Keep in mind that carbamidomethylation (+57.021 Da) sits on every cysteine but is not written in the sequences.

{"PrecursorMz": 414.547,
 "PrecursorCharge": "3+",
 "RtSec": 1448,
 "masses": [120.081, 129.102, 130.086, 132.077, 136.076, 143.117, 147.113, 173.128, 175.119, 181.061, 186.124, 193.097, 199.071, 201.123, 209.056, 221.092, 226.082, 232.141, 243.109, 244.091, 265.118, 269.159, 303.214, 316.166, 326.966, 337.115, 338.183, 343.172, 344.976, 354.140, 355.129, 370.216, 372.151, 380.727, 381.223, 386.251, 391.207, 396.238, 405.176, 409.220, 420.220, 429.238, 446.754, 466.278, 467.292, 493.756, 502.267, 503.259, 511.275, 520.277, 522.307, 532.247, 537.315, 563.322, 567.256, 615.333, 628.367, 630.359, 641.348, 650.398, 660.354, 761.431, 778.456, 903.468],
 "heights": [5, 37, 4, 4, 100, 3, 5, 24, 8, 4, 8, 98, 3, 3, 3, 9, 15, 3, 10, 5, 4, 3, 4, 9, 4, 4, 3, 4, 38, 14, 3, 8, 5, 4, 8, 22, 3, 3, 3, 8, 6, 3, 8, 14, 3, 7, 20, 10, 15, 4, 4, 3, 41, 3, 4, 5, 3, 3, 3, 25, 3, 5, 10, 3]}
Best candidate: GYENQLAYRK
Certainty: high, 99%
Also possible: none found
PTMs: none
Chemical formula: C55H84N16O17
Monoisotopic mass: 1240.6200 Da
Bond coverage: 8 of 9
Organism: Dicentrarchus labrax
Order not shown by the fragments: G1-Y2
Interpreted peaks:
* 147.11 = y1
* 303.21 = y2
* 466.28 = y3
* 537.32 = y4
* 269.16 = y4^2
* 650.40 = y5
* 778.46 = y6
* 446.75 = y7^2
* 511.28 = y8^2
* 221.09 = b2
* 129.10 = y1-H2O
* 130.09 = y1-NH3
* 761.43 = y6-NH3
* 381.22 = y6-NH3^2
* 502.27 = y8-H2O^2
* 193.10 = a2
* 226.08 = internal EN-H2O
* 243.11 = internal NQ
* 244.09 = internal EN
* 354.14 = internal ENQ-H2O
* 372.15 = internal ENQ
* 391.21 = internal AYR
* 136.08 = Imm-Y

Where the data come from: The biological source of the sample is Dicentrarchus labrax. Experimental condition: material: blood serum. The peptides come from proteins digested with trypsin. Mass spectrometer used: Orbitrap Exploris 480.